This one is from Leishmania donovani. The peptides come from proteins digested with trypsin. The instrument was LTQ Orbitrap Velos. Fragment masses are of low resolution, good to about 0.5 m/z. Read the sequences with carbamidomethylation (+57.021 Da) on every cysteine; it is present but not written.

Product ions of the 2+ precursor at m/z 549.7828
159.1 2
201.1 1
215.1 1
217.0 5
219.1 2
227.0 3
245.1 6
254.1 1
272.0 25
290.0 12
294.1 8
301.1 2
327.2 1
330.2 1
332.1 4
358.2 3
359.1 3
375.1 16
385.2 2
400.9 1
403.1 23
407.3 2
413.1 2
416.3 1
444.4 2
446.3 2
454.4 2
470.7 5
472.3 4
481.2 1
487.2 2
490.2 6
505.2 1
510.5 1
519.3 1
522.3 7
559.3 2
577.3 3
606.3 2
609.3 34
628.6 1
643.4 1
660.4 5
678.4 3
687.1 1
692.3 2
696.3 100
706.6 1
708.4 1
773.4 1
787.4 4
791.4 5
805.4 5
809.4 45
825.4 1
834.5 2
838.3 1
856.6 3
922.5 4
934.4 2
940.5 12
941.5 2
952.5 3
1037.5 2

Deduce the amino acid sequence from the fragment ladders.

The precursor ion at m/z 549.7828 carries charge 2+, so its neutral mass is 1097.551 Da.

y series | from C-terminus | start H2O + H+ (19.018):
y2 294.1: +275.1 = a mass that would fit C(+57.02) + D, or F + K/Q, or K/Q + M(+15.99)
y3 407.3: +113.2 = L/I
y4 522.3: +115.0 = D
y5 609.3: +87.0 = S
y6 696.3: +87.0 = S
y7 809.4: +113.1 = L/I
y8 940.5: +131.1 = M
Mass difference, last y ion to MH+: 158.1 = a mass that would fit A + S, or G + T

b series, reading in from the N-terminus, initial value a proton (1.007):
b2 159.1: +158.1 = a mass that would fit A + S, or G + T
b3 290.0: +130.9 = M
b4 403.1: +113.1 = L/I
b5 490.2: +87.1 = S
b6 577.3: +87.1 = S
b7 692.3: +115.0 = D
b8 805.4: +113.1 = L/I
b9 952.5: +147.1 = F
Delta (MH+ - H2O - last b): 128.0 = K/Q

Result: {158.1}MLSSDLF(K/Q), incomplete where a mass is shown. Mass does not tell L from I, so L stands for either.

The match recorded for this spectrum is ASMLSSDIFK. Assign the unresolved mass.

Gap 158.1 -> AS (158.069)
The whole peptide comes to 1097.543 Da, against 1097.551 measured.

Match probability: 99%
Fragment matches: b_2 at 159.1, b_3-H2O at 272.0, b_3 at 290.0, y_2 at 294.1, a_4 at 375.1, b_4 at 403.1, y_3 at 407.3, y_8 2+ at 470.7, b_5-H2O at 472.3, b_5 at 490.2, y_4 at 522.3, b_6 at 577.3, y_5 at 609.3, y_6-H2O at 678.4, b_7 at 692.3, y_6 at 696.3, b_8-H2O at 787.4, y_7-H2O at 791.4, b_8 at 805.4, y_7 at 809.4, y_8-H2O at 922.5, b_9-H2O at 934.4, y_8 at 940.5, y_8 isotope at 941.5, b_9 at 952.5